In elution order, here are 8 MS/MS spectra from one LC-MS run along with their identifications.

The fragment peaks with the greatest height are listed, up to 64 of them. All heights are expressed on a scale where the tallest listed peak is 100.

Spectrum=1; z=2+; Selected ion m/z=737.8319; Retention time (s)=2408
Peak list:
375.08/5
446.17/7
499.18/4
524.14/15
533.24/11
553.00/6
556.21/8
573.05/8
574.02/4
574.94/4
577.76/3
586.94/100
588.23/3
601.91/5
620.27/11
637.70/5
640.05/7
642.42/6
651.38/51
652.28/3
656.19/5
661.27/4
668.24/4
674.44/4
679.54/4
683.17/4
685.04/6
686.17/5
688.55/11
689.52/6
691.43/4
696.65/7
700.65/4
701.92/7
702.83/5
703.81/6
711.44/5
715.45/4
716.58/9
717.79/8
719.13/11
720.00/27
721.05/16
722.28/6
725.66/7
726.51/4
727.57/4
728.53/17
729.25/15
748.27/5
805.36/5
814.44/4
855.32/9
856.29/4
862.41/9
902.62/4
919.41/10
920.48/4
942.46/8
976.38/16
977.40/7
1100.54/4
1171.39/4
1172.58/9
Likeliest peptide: [+42.0106]-MEPVGGGGGASSAAER (secure)
Elemental formula: C58H95N19O24S; Backbone bonds with an ion: 13 of 15
Fragment annotation:
375.08: y3
446.17: y4
499.18: b4
533.24: y5
556.21: b5
586.94: y14++
620.27: y6
651.38: y15++
691.43: y7
748.27: y8
805.36: y9
855.32: b10
856.29: b10 iso1
862.41: y10
919.41: y11
920.48: y11 iso1
942.46: b11
976.38: y12
977.40: y12 iso1
1100.54: b13
1171.39: b14
1172.58: y14

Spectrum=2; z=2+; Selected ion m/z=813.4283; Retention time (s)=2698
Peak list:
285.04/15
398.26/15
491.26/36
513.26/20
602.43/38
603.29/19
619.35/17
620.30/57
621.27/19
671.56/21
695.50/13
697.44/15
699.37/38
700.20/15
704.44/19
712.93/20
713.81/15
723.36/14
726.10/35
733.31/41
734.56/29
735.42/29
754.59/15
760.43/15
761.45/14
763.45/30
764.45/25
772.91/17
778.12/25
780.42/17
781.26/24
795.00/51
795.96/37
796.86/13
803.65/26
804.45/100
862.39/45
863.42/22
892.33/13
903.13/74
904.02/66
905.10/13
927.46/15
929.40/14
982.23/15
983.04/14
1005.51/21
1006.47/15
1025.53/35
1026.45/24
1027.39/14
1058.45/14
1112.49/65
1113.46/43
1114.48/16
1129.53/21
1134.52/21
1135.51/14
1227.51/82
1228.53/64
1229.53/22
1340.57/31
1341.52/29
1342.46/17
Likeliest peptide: VAGVAVAETEPAADGIR (secure)
Elemental formula: C69H116N20O25; Backbone bonds with an ion: 6 of 16
Fragment annotation:
398.26: b5
513.26: y5-H2O
602.43: y6
603.29: y6 iso1
697.44: b8
699.37: y7
700.20: y7 iso1
780.42: b9-H2O
804.45: precursor-H2O++
927.46: b10
929.40: y9
1058.45: y10
1129.53: y11

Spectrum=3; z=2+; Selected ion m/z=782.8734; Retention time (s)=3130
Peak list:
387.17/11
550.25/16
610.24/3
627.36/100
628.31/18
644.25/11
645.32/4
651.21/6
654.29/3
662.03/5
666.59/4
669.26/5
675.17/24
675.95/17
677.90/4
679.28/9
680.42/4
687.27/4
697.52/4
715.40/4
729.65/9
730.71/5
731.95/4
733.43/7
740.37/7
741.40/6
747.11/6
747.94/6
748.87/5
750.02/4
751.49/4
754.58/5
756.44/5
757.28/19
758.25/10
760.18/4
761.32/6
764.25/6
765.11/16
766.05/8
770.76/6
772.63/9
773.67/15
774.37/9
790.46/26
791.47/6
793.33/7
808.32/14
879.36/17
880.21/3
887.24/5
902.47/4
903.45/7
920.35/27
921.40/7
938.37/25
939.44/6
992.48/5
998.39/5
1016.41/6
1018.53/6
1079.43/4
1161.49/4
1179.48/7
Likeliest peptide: ELGSC[+57.0215]DLYPQNLR (probable)
Elemental formula: C66H105N19O23S; Backbone bonds with an ion: 5 of 12
Fragment annotation:
387.17: b4
610.24: y5-NH3
627.36: y5
628.31: y5 iso1
644.25: b6-H2O
645.32: b6-H2O iso1
757.28: b7-H2O
758.25: b7-H2O iso1
773.67: precursor-H2O++
790.46: y6
791.47: y6 iso1
903.45: y7
920.35: b8-H2O
921.40: b8-H2O iso1
938.37: b8
939.44: b8 iso1
1018.53: y8
1161.49: y9-NH3

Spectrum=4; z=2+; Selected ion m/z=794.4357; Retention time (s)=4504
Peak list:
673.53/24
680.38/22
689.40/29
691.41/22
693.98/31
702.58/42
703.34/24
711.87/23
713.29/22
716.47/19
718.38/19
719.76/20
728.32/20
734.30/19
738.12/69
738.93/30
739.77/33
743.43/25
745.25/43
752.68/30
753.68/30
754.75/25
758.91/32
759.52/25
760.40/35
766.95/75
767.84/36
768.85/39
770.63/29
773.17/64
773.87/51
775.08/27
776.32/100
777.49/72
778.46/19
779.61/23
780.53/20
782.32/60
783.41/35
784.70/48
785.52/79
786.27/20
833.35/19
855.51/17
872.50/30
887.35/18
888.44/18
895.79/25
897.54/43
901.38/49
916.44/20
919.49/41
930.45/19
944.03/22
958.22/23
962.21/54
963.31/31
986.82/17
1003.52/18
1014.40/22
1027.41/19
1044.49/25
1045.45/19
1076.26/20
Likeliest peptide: ILIDDVDIC[+57.0215]TIGLK (probable)
Elemental formula: C70H122N16O23S; Backbone bonds with an ion: 3 of 13
Fragment annotation:
691.41: y6
738.12: y13++
785.52: precursor-H2O++
897.54: b8
919.49: y8

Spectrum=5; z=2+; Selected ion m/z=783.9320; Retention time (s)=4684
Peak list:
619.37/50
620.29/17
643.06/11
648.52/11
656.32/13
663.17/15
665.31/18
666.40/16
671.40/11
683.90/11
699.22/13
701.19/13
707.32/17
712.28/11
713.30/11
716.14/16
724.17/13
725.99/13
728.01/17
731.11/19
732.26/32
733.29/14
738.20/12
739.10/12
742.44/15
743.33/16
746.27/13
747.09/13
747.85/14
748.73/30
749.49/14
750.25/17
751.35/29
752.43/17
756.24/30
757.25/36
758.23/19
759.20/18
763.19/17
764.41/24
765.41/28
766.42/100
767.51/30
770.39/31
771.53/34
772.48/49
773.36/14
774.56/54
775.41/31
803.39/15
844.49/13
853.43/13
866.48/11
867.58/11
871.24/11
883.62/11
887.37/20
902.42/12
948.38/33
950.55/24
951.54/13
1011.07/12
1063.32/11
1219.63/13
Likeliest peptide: LFGADLM[+15.9949]AIPVLYK (probable)
Elemental formula: C75H119N15O19S; Backbone bonds with an ion: 4 of 13
Fragment annotation:
619.37: y5
620.29: y5 iso1
732.26: y6
733.29: y6 iso1
746.27: b7-H2O
764.41: b7
774.56: precursor-H2O++
803.39: y7
948.38: b9
950.55: y8
951.54: y8 iso1

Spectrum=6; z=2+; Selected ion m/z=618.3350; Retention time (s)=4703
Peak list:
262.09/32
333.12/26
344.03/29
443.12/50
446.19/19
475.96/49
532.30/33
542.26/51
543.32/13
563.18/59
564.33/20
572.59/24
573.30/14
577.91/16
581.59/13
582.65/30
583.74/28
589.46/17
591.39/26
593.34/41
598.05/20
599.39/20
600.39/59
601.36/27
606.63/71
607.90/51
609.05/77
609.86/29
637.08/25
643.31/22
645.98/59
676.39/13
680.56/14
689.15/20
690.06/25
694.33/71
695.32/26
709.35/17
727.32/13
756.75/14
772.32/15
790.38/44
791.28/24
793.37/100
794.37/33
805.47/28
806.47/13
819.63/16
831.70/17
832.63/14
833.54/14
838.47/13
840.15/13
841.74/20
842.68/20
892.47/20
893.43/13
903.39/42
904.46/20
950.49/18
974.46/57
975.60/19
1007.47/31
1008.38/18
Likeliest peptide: DLDVVTFLASR (secure)
Elemental formula: C55H90N14O18; Backbone bonds with an ion: 8 of 10
Fragment annotation:
262.09: y2
333.12: y3
344.03: b3
443.12: b4
446.19: y4
542.26: b5
543.32: b5 iso1
593.34: y5
609.05: precursor-H2O++
643.31: b6
694.33: y6
695.32: y6 iso1
772.32: b7-H2O
790.38: b7
791.28: b7 iso1
793.37: y7
794.37: y7 iso1
892.47: y8
893.43: y8 iso1
903.39: b8
904.46: b8 iso1
974.46: b9
975.60: b9 iso1
1007.47: y9
1008.38: y9 iso1

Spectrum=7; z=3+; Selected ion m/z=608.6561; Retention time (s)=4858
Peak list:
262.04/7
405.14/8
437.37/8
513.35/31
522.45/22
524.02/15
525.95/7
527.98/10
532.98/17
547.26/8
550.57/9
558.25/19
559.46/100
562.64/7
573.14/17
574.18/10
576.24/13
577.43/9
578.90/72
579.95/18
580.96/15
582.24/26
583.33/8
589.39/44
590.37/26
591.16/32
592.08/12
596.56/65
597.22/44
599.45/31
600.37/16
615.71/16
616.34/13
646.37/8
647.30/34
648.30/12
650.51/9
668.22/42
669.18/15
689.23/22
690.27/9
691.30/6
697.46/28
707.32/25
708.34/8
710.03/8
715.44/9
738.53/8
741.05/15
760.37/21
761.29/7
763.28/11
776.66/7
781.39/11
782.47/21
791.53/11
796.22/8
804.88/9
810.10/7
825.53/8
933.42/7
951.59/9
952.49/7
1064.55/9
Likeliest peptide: ELTSYIPFLLNQETR (secure)
Elemental formula: C83H130N20O26; Backbone bonds with an ion: 11 of 14
Fragment annotation:
405.14: y3
437.37: y7++
532.98: b9++
559.46: y9++
576.24: b5-H2O
589.39: b10++
615.71: y10++
646.37: b11++
647.30: y5
648.30: y5 iso1
697.46: y11++
707.32: b6
708.34: b6 iso1
741.05: y12++
760.37: y6
761.29: y6 iso1
791.53: y13++
825.53: b14++
933.42: b8-H2O
951.59: b8
952.49: b8 iso1
1064.55: b9

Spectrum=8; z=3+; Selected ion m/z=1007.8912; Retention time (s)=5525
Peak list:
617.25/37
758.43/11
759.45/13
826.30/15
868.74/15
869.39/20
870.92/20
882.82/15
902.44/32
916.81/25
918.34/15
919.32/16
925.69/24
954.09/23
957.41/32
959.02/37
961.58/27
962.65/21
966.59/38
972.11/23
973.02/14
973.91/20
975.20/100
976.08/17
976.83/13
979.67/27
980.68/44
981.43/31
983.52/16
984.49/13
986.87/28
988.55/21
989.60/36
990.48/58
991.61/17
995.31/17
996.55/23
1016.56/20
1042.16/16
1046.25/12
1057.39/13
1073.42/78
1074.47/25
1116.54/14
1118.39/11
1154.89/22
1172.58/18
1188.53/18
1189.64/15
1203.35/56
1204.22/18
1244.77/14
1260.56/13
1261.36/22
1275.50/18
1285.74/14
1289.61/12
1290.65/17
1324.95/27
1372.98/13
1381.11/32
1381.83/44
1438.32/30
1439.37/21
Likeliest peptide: LINLNKPDLVLFVGEALVGNDAVDQLNK (probable)
Elemental formula: C136H225N35O42; Backbone bonds with an ion: 12 of 27
Fragment annotation:
617.25: y5
902.44: y8
925.69: b17++
975.20: b18++
1016.56: y9
1057.39: y20++
1073.42: y10
1074.47: y10 iso1
1118.39: b21++
1172.58: y11
1203.35: b23++
1260.56: b24++
1285.74: y12
1324.95: b25++
1381.11: b26++
1438.32: b27++

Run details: The proteins underwent trypsin digestion. Fragmentation was carried out by CID. Fragment masses are of low resolution, good to about 0.5 m/z.